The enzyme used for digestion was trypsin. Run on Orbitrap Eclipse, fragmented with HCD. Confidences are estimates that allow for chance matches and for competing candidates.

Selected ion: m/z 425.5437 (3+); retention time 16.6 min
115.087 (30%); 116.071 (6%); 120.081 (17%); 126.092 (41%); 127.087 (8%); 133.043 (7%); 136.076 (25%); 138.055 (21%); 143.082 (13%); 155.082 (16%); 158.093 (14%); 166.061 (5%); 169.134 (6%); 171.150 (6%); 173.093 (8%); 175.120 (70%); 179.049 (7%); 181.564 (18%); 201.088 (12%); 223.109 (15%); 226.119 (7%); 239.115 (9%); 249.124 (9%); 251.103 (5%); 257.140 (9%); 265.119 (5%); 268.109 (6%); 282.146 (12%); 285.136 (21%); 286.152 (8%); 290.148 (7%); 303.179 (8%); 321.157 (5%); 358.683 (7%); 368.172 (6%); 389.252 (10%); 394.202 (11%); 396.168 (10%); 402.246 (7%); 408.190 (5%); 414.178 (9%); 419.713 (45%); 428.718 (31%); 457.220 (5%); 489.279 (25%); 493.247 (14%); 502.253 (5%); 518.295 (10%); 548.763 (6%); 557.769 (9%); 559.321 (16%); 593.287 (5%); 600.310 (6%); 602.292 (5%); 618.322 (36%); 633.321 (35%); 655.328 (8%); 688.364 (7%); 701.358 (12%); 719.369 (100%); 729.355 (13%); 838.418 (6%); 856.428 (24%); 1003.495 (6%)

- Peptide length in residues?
  Length: 11 residues.

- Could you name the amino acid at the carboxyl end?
  Arginine, written R.

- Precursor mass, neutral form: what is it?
  Neutral mass: 1273.609 Da; formula: (m/z − 1.00728) × 3.

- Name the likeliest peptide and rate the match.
  AAEFHTESVQR
How sure: 0.99

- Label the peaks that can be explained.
  719.369 is y6, 175.120 is y1, 419.713 is y7-18^2, 618.322 is y5, 428.718 is y7^2, 115.087 is a2, 489.279 is y4, 856.428 is y7, 285.136 is internal-FH, 120.081 is immonium F, 493.247 is y8-18^2, 158.093 is y1-17, 143.082 is b2, 701.358 is y6-18, 201.088 is internal-AE, 396.168 is internal-EFH-18, 239.115 is internal-HT, 257.140 is internal-FH-28, 414.178 is internal-EFH, 557.769 is y9-18^2, 303.179 is y2, 286.152 is y2-17, 173.093 is internal-AE-28, 402.246 is y3, 838.418 is y7-18, 600.310 is y5-18, 1003.495 is y8, 593.287 is y10-18^2, 602.292 is y10^2, 502.253 is y8^2